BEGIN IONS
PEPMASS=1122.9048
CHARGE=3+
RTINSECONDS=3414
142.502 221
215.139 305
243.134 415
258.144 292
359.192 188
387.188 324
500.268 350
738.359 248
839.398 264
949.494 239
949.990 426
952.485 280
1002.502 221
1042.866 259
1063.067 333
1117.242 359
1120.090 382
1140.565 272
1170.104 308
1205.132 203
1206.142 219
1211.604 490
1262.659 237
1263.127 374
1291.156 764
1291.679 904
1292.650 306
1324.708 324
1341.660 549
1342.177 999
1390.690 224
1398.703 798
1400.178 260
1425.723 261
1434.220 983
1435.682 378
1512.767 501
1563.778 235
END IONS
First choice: IETGVANTGDAVDIIGMGAEKLASTITGVEMFR (0.90)
Precursor error: +2.3 ppm
Intensity explained: 60%
Protein's organism: Cellulophaga lytica
Observed mass: 3365.693 Da
Fragment annotation: {"a(2)": 215.139, "b(2)": 243.134, "internal-EK": 258.144, "internal-ETGV": 387.188, "b(5)": 500.268, "y(6)": 738.359, "y(7)": 839.398, "y(18)²⁺": 949.494, "y(18)²⁺ 13C": 949.990, "y(8)": 952.485, "parent-NH3³⁺": 1117.242, "y(21)²⁺": 1120.090, "y(10)": 1140.565, "y(23)²⁺": 1205.132, "y(11)": 1211.604, "y(24)²⁺": 1262.659, "y(25)²⁺": 1291.156, "y(12)": 1324.708, "y(26)²⁺": 1341.660, "y(27)²⁺": 1398.703, "y(28)-NH3²⁺": 1425.723, "y(28)²⁺": 1434.220}

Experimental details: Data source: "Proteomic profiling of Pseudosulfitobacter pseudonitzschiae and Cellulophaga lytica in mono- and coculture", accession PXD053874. Organisms in this study: Cellulophaga lytica and Pseudosulfitobacter pseudonitzschiae. Conditions of this sample: material: cells from agar colonies; medium: RMAR agar (1.2% agar). Protease: trypsin. Spectra were acquired by HCD fragmentation; the instrument was Orbitrap Exploris 480.